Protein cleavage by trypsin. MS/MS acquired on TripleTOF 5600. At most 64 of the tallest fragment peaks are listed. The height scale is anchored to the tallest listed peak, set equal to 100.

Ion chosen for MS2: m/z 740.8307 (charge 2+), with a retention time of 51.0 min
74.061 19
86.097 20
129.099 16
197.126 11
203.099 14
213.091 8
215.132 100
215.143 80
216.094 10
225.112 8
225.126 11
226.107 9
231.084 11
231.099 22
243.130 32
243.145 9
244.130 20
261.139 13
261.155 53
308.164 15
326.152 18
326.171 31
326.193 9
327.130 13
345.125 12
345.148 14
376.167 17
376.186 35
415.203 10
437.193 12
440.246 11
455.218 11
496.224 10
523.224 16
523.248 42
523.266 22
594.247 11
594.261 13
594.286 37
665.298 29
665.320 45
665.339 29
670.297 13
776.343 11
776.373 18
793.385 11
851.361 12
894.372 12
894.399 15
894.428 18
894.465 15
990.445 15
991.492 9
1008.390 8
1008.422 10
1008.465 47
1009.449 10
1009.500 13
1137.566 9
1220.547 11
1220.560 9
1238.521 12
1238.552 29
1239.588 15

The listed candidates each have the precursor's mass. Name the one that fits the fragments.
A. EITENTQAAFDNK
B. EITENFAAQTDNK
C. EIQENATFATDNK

Answer: A, EITENTQAAFDNK. Matching b and y ions: 11 for A, 7 for B and 5 for C.

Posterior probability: 0.99
Explained peaks: 74.061 is imm(T) | 86.097 is imm(L/I) | 129.099 is y1-H2O | 203.099 is internal TE-CO | 215.143 is a2 | 216.094 is internal NT | 225.126 is b2-H2O | 231.099 is internal TE | 243.130 is b2 | 243.145 is y2-H2O | 244.130 is y2-NH3 | 261.155 is y2 | 326.171 is b3-H2O | 376.186 is y3 | 455.218 is b4-H2O | 496.224 is y9-NH3++ | 523.248 is y4 | 594.286 is y5 | 665.320 is y6 | 670.297 is b6-H2O | 776.343 is y7-NH3 | 793.385 is y7 | 894.428 is y8 | 990.445 is y9-H2O | 1008.465 is y9 | 1220.547 is b11 | 1220.560 is y11-H2O | 1238.552 is y11